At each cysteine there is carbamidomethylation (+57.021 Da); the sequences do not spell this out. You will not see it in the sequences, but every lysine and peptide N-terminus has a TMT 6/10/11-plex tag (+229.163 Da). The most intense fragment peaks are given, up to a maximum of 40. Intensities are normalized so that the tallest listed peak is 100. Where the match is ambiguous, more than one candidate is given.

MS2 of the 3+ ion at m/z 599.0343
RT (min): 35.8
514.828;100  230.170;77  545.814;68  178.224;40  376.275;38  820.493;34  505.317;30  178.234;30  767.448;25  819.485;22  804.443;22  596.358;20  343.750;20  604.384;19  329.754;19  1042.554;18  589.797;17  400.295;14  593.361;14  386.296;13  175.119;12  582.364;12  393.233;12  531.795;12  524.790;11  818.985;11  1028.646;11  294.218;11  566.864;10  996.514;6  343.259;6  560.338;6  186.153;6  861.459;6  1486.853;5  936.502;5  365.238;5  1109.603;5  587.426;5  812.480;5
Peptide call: KVINDYVEK
Confidence: 99%
Alternative assignments: none found
Modified residues: only the fixed ones
Error: -2.7 ppm
Intensity explained: 49%
Cleavages seen: 7 of 8
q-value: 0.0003
Measured neutral mass: 1794.081 Da
Assignments:
514.828;100[b5^2+]  230.170;77[whole tag]  545.814;68[?]  178.224;40[?]  376.275;38[y1]  820.493;34[?]  505.317;30[y2]  178.234;30[?]  767.448;25[y4]  819.485;22[?]  804.443;22[?]  596.358;20[b6^2+]  343.750;20[b2^2+]  604.384;19[y3]  329.754;19[?]  1042.554;18[?]  589.797;17[?]  400.295;14[b3^2+]  593.361;14[precursor-NH3^3+]  386.296;13[?]  175.119;12[?]  582.364;12[?]  393.233;12[?]  531.795;12[?]  524.790;11[?]  818.985;11[?]  1028.646;11[b5]  294.218;11[b1^2+]  566.864;10[?]  996.514;6[y6]  343.259;6[?]  560.338;6[?]  186.153;6[?]  861.459;6[?]  1486.853;5[?]  936.502;5[?]  365.238;5[?]  1109.603;5[y7]  587.426;5[b1]  812.480;5[?]

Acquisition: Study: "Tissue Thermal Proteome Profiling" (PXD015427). The origin of the sample is Rattus norvegicus. Enzymatic digestion was performed using trypsin. MS instrument: Q Exactive | fragmentation: HCD.